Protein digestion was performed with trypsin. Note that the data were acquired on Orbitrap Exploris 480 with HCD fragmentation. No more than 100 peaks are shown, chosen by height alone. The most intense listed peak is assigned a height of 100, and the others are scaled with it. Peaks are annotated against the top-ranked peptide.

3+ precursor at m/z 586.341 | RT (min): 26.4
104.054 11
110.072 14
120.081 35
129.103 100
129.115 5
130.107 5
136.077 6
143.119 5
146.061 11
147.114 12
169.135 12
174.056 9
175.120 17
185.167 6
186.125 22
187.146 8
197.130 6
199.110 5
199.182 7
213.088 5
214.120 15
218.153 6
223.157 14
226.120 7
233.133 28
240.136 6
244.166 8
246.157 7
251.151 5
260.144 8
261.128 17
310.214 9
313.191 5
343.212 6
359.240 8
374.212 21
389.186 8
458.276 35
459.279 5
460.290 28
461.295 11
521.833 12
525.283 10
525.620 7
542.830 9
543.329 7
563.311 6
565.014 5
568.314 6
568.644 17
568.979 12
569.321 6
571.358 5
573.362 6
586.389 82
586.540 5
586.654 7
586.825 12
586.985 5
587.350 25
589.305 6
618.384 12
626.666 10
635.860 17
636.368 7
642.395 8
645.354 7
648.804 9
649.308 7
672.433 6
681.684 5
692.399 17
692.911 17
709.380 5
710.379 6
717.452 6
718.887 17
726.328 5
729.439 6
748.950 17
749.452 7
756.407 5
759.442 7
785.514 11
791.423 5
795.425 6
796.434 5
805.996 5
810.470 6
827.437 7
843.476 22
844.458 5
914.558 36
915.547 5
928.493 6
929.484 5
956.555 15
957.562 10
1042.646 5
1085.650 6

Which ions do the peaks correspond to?
458.276,y4
233.133,a2
843.476,y8
374.212,b3
692.399,y13²⁺
635.860,y12²⁺
748.950,y14²⁺
261.128,b2
175.120,y1
956.555,y9
104.054,Imm-M
957.562,y9 iso1
310.214,b3-CH4SO
542.830,y10²⁺
642.395,y6
543.329,y10²⁺ iso1
749.452,y14²⁺ iso1
343.212,y3-H2O
197.130,b2-CH4SO
729.439,y7
129.115,Imm-R
571.358,y5
459.279,y4 iso1
313.191,y6-NH3²⁺

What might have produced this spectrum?
* M[Oxidation]LIIGEKLNSAIPSVR (99%)